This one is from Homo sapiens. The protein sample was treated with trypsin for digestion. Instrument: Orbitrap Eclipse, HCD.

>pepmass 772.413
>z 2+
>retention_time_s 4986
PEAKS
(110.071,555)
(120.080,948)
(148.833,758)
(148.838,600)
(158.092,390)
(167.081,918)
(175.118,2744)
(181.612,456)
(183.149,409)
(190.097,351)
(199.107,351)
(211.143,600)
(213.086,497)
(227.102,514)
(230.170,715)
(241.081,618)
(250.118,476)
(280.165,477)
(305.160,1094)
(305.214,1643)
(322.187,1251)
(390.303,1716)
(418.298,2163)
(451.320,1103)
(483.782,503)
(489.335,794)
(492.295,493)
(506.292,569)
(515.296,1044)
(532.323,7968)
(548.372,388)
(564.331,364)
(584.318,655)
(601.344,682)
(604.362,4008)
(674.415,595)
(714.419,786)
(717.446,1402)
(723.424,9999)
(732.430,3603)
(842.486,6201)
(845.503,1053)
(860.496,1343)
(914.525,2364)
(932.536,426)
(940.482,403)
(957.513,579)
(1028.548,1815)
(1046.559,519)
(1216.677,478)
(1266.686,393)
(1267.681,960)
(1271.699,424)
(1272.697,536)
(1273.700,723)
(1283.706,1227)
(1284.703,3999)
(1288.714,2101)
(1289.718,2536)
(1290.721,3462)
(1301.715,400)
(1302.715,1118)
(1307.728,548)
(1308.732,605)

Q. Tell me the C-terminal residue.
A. Arginine, R.

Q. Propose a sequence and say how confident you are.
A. {"[+304.2071]-IADLQS[+79.9663]PLFR": "99%"}

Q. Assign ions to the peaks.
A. imm F = 120.080, y1-NH3 = 158.092, y1 = 175.118, internal PL-CO = 183.149, internal PL = 211.143, y2-NH3 = 305.160, intact tag = 305.214, y2 = 322.187, a1 = 390.303, b1 = 418.298, b2 = 489.335, y4-NH3 = 515.296, y4 = 532.323, y5-H3PO4 = 601.344, b3 = 604.362, b4 = 717.446, parent-H3PO4++ = 723.424, y7-H3PO4 = 842.486, b5 = 845.503, b6-H3PO4 = 914.525, y8-H3PO4 = 957.513, y9-H3PO4 = 1028.548

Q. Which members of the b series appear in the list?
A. b1, b2, b3, b4 and b5.